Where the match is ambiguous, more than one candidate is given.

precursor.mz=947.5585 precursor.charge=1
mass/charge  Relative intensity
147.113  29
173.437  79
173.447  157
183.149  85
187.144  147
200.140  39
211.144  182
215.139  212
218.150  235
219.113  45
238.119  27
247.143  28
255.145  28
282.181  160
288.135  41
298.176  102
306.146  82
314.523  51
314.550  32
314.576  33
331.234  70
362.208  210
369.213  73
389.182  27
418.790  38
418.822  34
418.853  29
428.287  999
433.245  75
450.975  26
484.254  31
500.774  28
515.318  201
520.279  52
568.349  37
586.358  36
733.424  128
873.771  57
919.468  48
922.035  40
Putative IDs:
1) TLFASPLAK [confident, 99%]
Modifications: none; Chemical formula: C45H74N10O12; Error: +2.6 ppm; Explained intensity: 80%; Bond coverage: 7 of 8; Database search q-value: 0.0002; Protein match: Nuclear envelope pore membrane protein POM 121 (POM121, Q96HA1); Protein positions: 104-112; Organism: Homo sapiens; Observed mass: 946.551 Da; Residues the ladder does not order: T1-L2
Annotation:
y1	147.11
int. PL-CO	183.15
a2	187.14
y2-H2O	200.14
int. PL	211.14
b2	215.14
y2	218.15
int. FA	219.11
int. PLA	282.18
int. FAS-H2O	288.14
int. SPL	298.18
int. FAS	306.15
y3	331.23
b3	362.21
int. ASPL	369.21
y4	428.29
b4	433.25
y5	515.32
b5	520.28
y6-H2O	568.35
y6	586.36
y7	733.42

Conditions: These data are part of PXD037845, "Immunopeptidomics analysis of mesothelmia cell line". Species of origin: Homo sapiens. Which protease was used? None; the peptides were measured undigested. These spectra were measured on Orbitrap Fusion.